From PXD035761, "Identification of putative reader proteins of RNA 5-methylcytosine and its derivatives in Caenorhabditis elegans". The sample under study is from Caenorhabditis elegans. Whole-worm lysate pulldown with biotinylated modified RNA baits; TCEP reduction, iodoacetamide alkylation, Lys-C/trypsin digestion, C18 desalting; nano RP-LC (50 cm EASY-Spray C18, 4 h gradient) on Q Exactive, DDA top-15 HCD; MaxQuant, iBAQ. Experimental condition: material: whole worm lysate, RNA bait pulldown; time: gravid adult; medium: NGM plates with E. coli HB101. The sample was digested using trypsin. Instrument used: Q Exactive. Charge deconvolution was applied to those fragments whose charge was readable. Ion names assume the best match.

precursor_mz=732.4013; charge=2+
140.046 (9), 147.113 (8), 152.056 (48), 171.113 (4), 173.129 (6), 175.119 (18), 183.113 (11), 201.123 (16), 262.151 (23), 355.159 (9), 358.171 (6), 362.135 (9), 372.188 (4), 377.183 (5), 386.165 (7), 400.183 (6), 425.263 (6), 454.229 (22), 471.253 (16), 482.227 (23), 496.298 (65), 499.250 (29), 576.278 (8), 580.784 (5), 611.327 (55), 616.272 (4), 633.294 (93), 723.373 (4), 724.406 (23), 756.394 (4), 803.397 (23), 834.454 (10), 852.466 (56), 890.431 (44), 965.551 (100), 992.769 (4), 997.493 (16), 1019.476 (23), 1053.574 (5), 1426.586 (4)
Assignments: 171.113: b2, 175.119: y1, 372.188: a4, 386.165: int. GDNV, 400.183: b4, 425.263: y3, 471.253: a5, 482.227: b5-NH3, 496.298: y4, 499.250: b5, 611.327: y5, 723.373: b7-NH3, 724.406: y6, 852.466: y7, 965.551: y8
Assignment: LGDNVIQIN[Deamidated]AHLR (secure)
Modified residues: deamidation on N9
Chemical formula: C63H106N20O20
Precursor error: -0.8 ppm
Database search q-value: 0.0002
Source protein: Histone 24 (his-24, P10771)
Residues: 73-85
Species: Caenorhabditis elegans
Measured neutral mass: 1462.788 Da